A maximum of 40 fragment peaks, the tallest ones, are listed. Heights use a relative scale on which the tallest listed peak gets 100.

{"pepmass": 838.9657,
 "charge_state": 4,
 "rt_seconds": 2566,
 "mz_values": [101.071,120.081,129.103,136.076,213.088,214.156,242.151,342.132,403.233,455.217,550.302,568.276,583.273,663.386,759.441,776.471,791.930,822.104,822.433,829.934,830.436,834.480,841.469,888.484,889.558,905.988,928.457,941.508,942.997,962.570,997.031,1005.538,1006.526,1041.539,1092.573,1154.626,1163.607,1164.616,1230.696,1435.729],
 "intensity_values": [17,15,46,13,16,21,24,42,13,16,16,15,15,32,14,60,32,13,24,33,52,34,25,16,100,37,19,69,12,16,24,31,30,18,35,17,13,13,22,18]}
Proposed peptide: ADIIHILIPDELQAEVYESQIKPYLKEGK
Assignment confidence: 0.90
Chemical formula: C154H246N36O47
Matched intensity: 63%
Bond coverage: 11 of 28
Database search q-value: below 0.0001
Protein match: Ketol-acid reductoisomerase (NADP(+)) (ilvC, Q6LZH4)
Residues: 73-101
Order not shown by the fragments: A1-H5, P9-L12, Y17-I21, P23-K29
Fragment assignments:
ion	m/z
b8	889.558
y16++	941.508
b7	776.471
y1-H2O	129.103
internal-PDE	342.132
y15++	905.988
y7	834.480
b6	663.386
y13++	791.930
y17++	1005.538
y14++	841.469
y17-NH3++	997.031
y21+++ isotope	822.433
imm. Q	101.071
internal-PD	213.088
y8	962.570
internal-IPDE	455.217
b5	550.302
internal-PDELQ	583.273
imm. Y	136.076
y21+++	822.104
Probably co-isolated: QIASNAGFEGSIVVER/2 at m/z 838.93, with b2 242.151, y3 403.233, y7 759.441, y8 888.484, y10 1092.573, y11 1163.607, y14 1435.729

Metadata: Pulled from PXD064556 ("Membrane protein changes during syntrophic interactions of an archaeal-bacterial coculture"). Species in the dataset: Nitratidesulfovibrio vulgaris str. Hildenborough and Methanococcus maripaludis S2. The sample: material: whole cells; medium: CCMA medium, anaerobic, 37 °C; time: stationary phase. Proteolytic enzyme: trypsin. The fragmentation method was HCD, and the measurements were made on Orbitrap Exploris 480.